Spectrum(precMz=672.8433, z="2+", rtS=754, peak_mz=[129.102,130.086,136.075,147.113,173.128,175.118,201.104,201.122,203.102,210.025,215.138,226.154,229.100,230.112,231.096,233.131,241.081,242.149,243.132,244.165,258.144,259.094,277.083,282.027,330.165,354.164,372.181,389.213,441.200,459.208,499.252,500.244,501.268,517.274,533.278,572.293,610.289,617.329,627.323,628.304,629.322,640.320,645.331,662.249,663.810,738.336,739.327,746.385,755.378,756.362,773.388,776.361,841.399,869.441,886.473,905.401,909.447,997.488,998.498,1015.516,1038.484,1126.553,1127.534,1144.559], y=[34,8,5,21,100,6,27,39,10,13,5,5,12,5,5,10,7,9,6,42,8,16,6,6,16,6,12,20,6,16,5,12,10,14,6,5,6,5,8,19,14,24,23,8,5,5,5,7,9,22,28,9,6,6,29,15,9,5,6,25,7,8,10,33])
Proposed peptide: SIEELQQQNQK
Conf.: confident
Could also be: -
Molecular formula: C55H93N17O22
Calculated mass: 1343.6681 Da
Intensity explained: 65%
Bonds covered: 9 of 10
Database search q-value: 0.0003
Organism: Stylophora pistillata
Order not fixed by the main ion series: N9-Q10
Peaks accounted for: 129.102 y1-18, 130.086 y1-17, 147.113 y1, 173.128 a2, 201.122 b2, 215.138 int IE-28, 231.096 int EE-28, 241.081 int EE-18, 242.149 int LQ, 243.132 int IE, 258.144 y2-17, 259.094 int EE, 330.165 b3, 389.213 y3, 441.200 b4-18, 459.208 b4, 499.252 y8-18^2, 500.244 y4-17, 517.274 y4, 572.293 b5, 628.304 y5-17, 629.322 y10^2, 645.331 y5, 756.362 y6-17, 773.388 y6, 869.441 y7-17, 886.473 y7, 998.498 y8-17, 1015.516 y8, 1126.553 y9-18, 1127.534 y9-17, 1144.559 y9

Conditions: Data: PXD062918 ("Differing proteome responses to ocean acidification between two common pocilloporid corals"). The sample comes from Stylophora pistillata. The study asks how two pocilloporid corals, Stylophora pistillata and Pocillopora damicornis, adjust their proteomes to ocean acidification. Colonies were kept for about two months in seawater at control (~480 ppm), moderate (~940 ppm) or high (~2800 ppm) pCO2, and whole-body tissue was analysed by label-free quantitative proteomics with three or more replicates per species and treatment. Tissue lysed in 5% SDS buffer with grinding and sonication, reduced (DTT), alkylated (IAA), ethanol-precipitated, digested with trypsin, C18 SPE desalted; label-free LC-MS/MS on Q Exactive HF (P. damicornis) and Orbitrap Fusion Lumos. Experimental condition: material: whole body tissue; treatment: seawater pCO2 ~940 ppm; time: 62 days; medium: seawater at 28 C; method: Q Exactive HF, label-free. Digestion: trypsin. The method of fragmentation was HCD.